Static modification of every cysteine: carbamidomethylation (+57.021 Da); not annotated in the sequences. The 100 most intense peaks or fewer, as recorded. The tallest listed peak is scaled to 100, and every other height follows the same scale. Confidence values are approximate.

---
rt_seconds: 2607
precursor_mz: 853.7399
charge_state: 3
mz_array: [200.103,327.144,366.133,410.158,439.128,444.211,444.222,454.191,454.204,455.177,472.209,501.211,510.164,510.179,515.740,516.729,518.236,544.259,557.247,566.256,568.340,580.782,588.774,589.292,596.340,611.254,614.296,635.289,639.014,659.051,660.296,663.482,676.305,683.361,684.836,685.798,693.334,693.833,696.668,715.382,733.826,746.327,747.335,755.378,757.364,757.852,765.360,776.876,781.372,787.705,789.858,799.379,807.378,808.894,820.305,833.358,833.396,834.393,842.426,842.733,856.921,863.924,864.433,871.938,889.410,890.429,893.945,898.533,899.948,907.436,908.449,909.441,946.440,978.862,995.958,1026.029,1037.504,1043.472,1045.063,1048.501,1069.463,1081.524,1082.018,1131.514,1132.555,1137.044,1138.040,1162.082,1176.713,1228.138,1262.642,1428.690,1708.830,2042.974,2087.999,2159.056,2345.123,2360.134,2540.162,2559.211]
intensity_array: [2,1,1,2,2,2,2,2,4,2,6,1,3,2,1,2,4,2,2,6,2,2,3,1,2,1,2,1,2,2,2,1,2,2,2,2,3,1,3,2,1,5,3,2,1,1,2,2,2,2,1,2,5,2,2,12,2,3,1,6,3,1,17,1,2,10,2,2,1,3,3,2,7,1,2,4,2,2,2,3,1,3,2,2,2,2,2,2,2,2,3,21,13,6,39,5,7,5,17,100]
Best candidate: unassigned
Measured neutral mass: 2558.198 Da

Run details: The sample under study is from Caulobacter vibrioides NA1000. Digestion of the proteins employed trypsin. Instrument: timsTOF Pro.